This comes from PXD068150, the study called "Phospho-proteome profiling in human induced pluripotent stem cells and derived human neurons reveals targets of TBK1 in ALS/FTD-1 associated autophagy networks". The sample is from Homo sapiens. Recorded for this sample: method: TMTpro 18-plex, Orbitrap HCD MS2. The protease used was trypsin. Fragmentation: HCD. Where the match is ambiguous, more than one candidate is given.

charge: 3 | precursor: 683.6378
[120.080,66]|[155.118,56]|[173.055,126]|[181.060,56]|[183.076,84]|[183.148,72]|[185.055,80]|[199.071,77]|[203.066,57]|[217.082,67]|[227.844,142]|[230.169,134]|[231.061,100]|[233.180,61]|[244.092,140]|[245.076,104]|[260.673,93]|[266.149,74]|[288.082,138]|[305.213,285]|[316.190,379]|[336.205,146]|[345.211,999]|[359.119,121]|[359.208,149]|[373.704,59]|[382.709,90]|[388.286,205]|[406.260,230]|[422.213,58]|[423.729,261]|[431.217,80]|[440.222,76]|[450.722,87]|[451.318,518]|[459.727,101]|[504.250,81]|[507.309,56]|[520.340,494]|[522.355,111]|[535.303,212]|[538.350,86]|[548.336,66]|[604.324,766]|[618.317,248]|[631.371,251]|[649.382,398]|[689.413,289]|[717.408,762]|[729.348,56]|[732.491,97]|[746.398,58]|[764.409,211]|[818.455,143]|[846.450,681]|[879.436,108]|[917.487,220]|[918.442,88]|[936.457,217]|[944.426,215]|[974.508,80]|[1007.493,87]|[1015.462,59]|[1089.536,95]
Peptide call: (tmtpro)-TES(ph)LEAGDDES(ph)K(tmtpro)
How sure: very high
Modified residues: a TMTpro tag on the N-terminus, phosphorylation on S3, phosphorylation on S11 and a TMTpro tag on K12
Formula: C66[13C]14H133N15[15N]4O38P2
Precursor error: +1.5 ppm
Matched intensity: 61%
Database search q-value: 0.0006
Source protein: Isoform 2 of Zinc finger CCCH domain-containing protein 13 (ZC3H13, Q5T200-2)
Position in protein: 1436-1447
Neutral mass: 2047.892 Da
Assigned peaks:
  173.055 int GD
  203.066 int DD-28
  217.082 int DE-28
  231.061 int DD
  244.092 int AGD
  245.076 int DE
  260.673 y_2-98^2
  288.082 int GDD
  305.213 whole tag
  359.119 int AGDD
  382.709 y_4-98^2
  406.260 b_1
  440.222 y_5-98^2
  451.318 y_1
  504.250 y_7-98^2
  507.309 a_2
  520.340 y_2-98
  535.303 b_2
  604.324 b_3-98
  618.317 y_2
  649.382 y_3-98
  717.408 b_4-98
  729.348 y_3-18
  764.409 y_4-98
  846.450 b_5-98
  879.436 y_5-98
  917.487 b_6-98
  936.457 y_6-98
  944.426 b_5
  974.508 b_7-98
  1007.493 y_7-98
  1015.462 b_6
  1089.536 b_8-98